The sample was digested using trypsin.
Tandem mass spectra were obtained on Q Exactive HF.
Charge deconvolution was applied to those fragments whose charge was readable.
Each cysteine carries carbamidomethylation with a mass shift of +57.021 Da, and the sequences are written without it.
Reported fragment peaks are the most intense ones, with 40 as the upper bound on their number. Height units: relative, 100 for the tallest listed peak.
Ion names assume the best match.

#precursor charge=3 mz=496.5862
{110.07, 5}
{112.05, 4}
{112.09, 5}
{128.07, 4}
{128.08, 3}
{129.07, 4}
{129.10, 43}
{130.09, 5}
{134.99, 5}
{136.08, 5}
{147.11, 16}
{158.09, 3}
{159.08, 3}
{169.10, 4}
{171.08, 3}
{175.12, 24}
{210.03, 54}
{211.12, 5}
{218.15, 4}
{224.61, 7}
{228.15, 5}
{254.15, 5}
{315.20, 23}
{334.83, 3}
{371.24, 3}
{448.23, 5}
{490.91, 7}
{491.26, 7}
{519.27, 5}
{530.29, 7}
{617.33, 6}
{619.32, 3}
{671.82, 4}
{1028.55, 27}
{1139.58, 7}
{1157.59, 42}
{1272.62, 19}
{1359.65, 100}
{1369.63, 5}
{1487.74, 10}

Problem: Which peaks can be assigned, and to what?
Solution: 175.12: y1 +R, 371.24: y3 +PV, 1028.55: y9, 1157.59: y10 +E, 1272.62: y11 +D, 1359.65: y12 +S, 158.09: y1-NH3, 1139.58: y10-H2O, 671.82: y12-NH3²⁺, 490.91: precursor-NH3³⁺, 1487.74: precursor, 112.09: immonium R-NH3

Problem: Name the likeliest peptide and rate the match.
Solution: {"KSDEPSRESTPVR": "99%"}